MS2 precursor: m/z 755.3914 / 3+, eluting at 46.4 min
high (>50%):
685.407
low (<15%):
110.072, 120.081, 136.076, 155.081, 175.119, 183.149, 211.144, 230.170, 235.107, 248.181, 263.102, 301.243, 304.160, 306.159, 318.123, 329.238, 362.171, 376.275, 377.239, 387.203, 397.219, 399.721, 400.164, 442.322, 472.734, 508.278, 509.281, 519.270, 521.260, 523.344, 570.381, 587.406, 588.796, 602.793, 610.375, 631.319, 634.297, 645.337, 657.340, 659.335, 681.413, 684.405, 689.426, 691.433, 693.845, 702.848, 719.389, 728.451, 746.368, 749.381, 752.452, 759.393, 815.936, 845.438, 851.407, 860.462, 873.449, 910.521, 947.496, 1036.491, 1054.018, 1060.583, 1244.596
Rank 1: (+229.16)-EREENGPYISLLDLAC(+57.02)R
Match probability: 99%
Could also be: nothing close
Mods: a TMT 6/10/11-plex tag on the N-terminus and carbamidomethylation on C16
Formula: C94[13C]4H159N26[15N]O32S
Explained intensity: 25%
Bonds covered: 10 of 16
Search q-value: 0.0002
Taxon: Oceanidesulfovibrio marinus
Measured neutral mass: 2263.152 Da
Fragment ions:
230.170 → whole tag
519.270 → y4
873.449 → b13++
602.793 → b8++
175.119 → y1
947.496 → y8
702.848 → b10++
136.076 → immonium Y
659.335 → b9++
634.297 → y5
749.381 → precursor-H2O+++
759.393 → b11++
472.734 → b6++
387.203 → b4++
521.260 → b7++
860.462 → y7
693.845 → b10-H2O++
1060.583 → y9
318.123 → y2-NH3
815.936 → b12++

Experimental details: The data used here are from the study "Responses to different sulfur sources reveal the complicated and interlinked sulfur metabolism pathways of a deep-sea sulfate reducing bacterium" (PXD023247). Taxon: Oceanidesulfovibrio marinus. Sample details: run type: fraction series; strain: CS1; material: cells. Digestion of the proteins employed trypsin. MS2 spectra: HCD, acquired on Q Exactive Plus.